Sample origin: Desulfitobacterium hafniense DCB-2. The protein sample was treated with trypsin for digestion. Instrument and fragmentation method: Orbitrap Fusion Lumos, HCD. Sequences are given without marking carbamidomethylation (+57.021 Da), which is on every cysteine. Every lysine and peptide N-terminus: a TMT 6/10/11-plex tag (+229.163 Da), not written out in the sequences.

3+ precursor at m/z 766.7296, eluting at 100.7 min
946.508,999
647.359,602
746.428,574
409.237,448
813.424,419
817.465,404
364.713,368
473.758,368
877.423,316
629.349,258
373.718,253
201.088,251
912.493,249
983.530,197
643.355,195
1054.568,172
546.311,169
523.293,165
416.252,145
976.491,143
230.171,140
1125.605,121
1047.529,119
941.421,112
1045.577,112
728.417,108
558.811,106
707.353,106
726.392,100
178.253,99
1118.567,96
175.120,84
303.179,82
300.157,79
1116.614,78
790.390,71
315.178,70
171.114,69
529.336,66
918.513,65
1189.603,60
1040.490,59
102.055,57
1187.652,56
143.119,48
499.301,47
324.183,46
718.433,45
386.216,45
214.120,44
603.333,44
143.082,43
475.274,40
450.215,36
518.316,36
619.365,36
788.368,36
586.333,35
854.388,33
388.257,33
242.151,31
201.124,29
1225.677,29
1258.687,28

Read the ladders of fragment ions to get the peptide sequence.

Given a precursor m/z of 766.7296 and a charge of 3+, the neutral mass equals 2297.167 Da.

y ladder as read from the C-terminus, with water plus a proton (19.018) as the base:
y1 175.120: +156.102 = R
y(n) 303.179: +128.059 = possibly Q, or A + G (order not shown)
y(n) 450.215: +147.036 = M(+15.99)
y(n) 707.353: +257.138 = possibly R + T (order not shown)
y(n) 854.388: +147.035 = M(+15.99)
y(n) 941.421: +87.033 = S
y(n) 1040.490: +99.069 = V
How far from the last y ion to MH+? 1257.68 = an unassigned stretch

b series | from N-terminus | start H+ (1.007):
b(n) 475.274: +474.267 = an unassigned stretch
b(n) 546.311: +71.037 = A
b(n) 647.359: +101.048 = T
b(n) 746.428: +99.069 = V
b(n) 817.465: +71.037 = A
b(n) 946.508: +129.043 = E
b(n) 1045.577: +99.069 = V
b(n) 1116.614: +71.037 = A
b(n) 1187.652: +71.038 = A
b(n) 1258.687: +71.035 = A

Partial sequence: <gap 474.267>ATVAEVAAAVSM[Oxidation]<gap 257.138>M[Oxidation]<gap 128.059>R.

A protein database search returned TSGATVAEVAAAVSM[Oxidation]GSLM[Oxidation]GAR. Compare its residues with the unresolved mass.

The gap of 474.267 is [TMT6plex]-TSG, calculated 474.264.
The gap of 257.138 is GSL, calculated 257.138.
The gap of 128.059 is GA, calculated 128.059.
Calculated mass 2297.156 Da; observed 2297.167 Da.

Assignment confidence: very strong, 99%
Interpreted peaks: 946.508 b(8); 647.359 b(5); 746.428 b(6); 817.465 b(7); 877.423 y(9)-CH4SO; 629.349 b(5)-H2O; 201.088 int AE; 643.355 y(7)-CH4SO; 546.311 b(4); 976.491 y(10)-CH4SO; 230.171 intact tag; 1047.529 y(11)-CH4SO; 941.421 y(9); 1045.577 b(9); 728.417 b(6)-H2O; 707.353 y(7); 1118.567 y(12)-CH4SO; 175.120 y(1); 303.179 y(3); 300.157 int VAE; 1116.614 b(10); 790.390 y(8)-CH4SO; 171.114 int VA; 918.513 a(8); 1189.603 y(13)-CH4SO; 1040.490 y(10); 102.055 immonium E; 1187.652 b(11); 143.119 int VA-CO; 499.301 y(5)-CH4SO; 718.433 a(6); 386.216 y(4)-CH4SO; 214.120 int AAA; 143.082 int AA; 475.274 b(3); 450.215 y(4); 518.316 a(4); 619.365 a(5); 586.333 y(6)-CH4SO; 854.388 y(8); 242.151 int VAA; 201.124 int TV; 1258.687 b(12)